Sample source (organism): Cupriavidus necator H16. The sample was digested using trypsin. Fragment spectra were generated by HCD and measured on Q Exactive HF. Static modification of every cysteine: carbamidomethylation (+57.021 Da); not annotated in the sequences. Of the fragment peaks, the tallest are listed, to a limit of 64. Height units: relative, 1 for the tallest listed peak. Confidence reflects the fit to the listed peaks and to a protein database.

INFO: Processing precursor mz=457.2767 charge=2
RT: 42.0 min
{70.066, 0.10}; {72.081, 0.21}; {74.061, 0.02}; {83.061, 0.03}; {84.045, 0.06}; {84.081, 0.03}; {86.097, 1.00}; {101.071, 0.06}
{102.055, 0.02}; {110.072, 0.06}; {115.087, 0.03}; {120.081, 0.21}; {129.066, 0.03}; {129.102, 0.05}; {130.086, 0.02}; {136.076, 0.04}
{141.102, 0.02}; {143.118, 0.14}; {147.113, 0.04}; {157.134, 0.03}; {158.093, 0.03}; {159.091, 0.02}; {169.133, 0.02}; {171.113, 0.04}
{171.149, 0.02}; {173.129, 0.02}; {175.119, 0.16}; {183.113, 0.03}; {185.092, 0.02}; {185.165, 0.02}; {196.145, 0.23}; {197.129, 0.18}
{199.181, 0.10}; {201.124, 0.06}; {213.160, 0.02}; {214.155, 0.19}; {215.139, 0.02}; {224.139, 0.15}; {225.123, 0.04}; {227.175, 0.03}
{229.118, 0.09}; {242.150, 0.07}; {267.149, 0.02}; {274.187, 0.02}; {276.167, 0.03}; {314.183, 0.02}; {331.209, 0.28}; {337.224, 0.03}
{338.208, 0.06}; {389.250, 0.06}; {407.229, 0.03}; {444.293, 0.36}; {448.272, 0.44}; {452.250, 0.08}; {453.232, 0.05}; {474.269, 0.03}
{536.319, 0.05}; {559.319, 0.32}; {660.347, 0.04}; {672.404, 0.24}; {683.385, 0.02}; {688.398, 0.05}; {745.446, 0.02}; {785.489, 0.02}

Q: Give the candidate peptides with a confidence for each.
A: QLLDIGVR (prob. 0.99)

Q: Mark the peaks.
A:
72.081 immonium V
84.045 immonium Q-NH3
86.097 immonium L/I
101.071 a(1)
143.118 int(IG-CO)
158.093 y(1)-NH3
171.113 int(IG)
175.119 y(1)
199.181 int(LL-CO)
201.124 int(LD-CO)
214.155 a(2)
224.139 b(2)-H2O
225.123 b(2)-NH3
227.175 int(LL)
229.118 int(LD)
242.150 b(2)
274.187 y(2)
314.183 y(3)-NH3
331.209 y(3)
337.224 b(3)-H2O
338.208 b(3)-NH3
444.293 y(4)
448.272 p-H2O^2
452.250 b(4)-H2O
453.232 b(4)-NH3
559.319 y(5)
672.404 y(6)
785.489 y(7)